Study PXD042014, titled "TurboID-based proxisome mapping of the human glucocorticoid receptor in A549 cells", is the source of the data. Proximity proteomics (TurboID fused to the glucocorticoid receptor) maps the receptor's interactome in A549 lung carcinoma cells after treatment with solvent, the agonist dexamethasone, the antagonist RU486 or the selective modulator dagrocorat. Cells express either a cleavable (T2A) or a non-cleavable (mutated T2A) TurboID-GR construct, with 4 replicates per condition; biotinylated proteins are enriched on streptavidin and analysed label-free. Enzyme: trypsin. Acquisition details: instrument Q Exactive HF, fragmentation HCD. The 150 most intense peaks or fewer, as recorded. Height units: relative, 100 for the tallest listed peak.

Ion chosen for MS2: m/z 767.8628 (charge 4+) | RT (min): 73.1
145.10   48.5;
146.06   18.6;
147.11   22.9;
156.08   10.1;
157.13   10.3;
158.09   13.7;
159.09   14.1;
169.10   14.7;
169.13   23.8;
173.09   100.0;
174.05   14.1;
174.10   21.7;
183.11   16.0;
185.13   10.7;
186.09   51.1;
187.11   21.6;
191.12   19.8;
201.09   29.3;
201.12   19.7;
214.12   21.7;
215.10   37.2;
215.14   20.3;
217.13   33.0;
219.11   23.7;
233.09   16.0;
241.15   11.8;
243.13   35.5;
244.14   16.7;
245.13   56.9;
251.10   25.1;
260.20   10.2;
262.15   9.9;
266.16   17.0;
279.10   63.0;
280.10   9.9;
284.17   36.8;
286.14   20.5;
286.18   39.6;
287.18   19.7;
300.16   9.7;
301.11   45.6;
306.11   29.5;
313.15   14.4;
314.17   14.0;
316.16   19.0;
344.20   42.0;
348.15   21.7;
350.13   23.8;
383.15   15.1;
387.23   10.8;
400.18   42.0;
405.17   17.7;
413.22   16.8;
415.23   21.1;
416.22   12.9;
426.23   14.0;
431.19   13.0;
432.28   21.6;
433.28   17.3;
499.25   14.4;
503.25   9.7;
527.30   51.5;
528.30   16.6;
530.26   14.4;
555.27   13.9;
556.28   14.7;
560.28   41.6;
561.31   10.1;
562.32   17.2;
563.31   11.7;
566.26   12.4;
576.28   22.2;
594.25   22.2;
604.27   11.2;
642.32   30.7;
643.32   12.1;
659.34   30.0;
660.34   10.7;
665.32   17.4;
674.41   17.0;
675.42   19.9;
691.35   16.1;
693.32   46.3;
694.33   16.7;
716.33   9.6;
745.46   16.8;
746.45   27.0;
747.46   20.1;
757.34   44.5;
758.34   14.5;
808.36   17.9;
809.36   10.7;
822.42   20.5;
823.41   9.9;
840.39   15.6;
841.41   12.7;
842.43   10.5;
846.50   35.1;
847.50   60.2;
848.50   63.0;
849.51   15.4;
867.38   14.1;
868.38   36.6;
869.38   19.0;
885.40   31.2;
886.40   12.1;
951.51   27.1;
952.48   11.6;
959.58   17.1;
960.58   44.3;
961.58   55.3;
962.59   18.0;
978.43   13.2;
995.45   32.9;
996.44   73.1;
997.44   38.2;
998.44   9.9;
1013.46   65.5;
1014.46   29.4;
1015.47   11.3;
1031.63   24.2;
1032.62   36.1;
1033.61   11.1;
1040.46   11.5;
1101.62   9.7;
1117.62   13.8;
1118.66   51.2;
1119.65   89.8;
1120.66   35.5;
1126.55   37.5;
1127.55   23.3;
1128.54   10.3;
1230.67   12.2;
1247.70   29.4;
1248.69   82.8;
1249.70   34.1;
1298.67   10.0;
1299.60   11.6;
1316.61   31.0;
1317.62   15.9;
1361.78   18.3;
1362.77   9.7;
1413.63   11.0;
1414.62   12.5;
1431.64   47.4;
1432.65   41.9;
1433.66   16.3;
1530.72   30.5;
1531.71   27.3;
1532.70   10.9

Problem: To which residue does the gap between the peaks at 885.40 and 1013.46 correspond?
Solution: A residue mass of 128.06, that of glutamine (Q), matches the observed gap of 128.06.

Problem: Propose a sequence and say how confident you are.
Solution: YDAPFVFAEVNADVVDW(kyn)IQQDDGSVHK [90%]

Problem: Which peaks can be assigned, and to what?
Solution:
m/z 147.11: y1
m/z 159.09: imm. W
m/z 251.10: a2
m/z 266.16: y2-H2O
m/z 279.10: b2
m/z 280.10: b2 isotope
m/z 284.17: y2
m/z 286.14: internal ADV
m/z 300.16: internal AEV
m/z 301.11: internal NAD
m/z 313.15: y6-NH3 2+
m/z 314.17: internal DVV
m/z 316.16: internal APF
m/z 344.20: internal PFV
m/z 348.15: internal FAE
m/z 350.13: b3
m/z 400.18: internal VNAD
m/z 405.17: internal VDW(kyn)
m/z 431.19: internal DAPF
m/z 527.30: y5
m/z 528.30: y5 isotope
m/z 555.27: y10-NH3 2+
m/z 560.28: internal W(kyn)IQQ
m/z 566.26: a5
m/z 594.25: b5
m/z 642.32: y6
m/z 665.32: a6
m/z 691.35: internal PFVFAE
m/z 693.32: b6
m/z 694.33: b6 isotope
m/z 716.33: y12 2+
m/z 757.34: y7
m/z 758.34: y7 isotope
m/z 840.39: b7
m/z 867.38: y8-H2O
m/z 868.38: y8-NH3
m/z 869.38: y8-NH3 isotope
m/z 885.40: y8
m/z 886.40: y8 isotope
m/z 995.45: y9-H2O
m/z 996.44: y9-NH3
m/z 997.44: y9-NH3 isotope
m/z 998.44: y9-NH3 2nd isotope
m/z 1013.46: y9
m/z 1014.46: y9 isotope
m/z 1015.47: y9 2nd isotope
m/z 1040.46: b9
m/z 1126.55: y10
m/z 1127.55: y10 isotope
m/z 1128.54: y10 2nd isotope
m/z 1299.60: y11-NH3
m/z 1316.61: y11
m/z 1317.62: y11 isotope
m/z 1413.63: y12-H2O
m/z 1414.62: y12-NH3
m/z 1431.64: y12
m/z 1432.65: y12 isotope
m/z 1433.66: y12 2nd isotope
m/z 1530.72: y13

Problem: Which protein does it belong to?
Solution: Protein-glutamine gamma-glutamyltransferase 2 (TGM2, P21980), residues 388 to 414.

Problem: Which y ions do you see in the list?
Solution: y1, y2, y5, y6, y7, y8, y9, y10, y11, y12 and y13.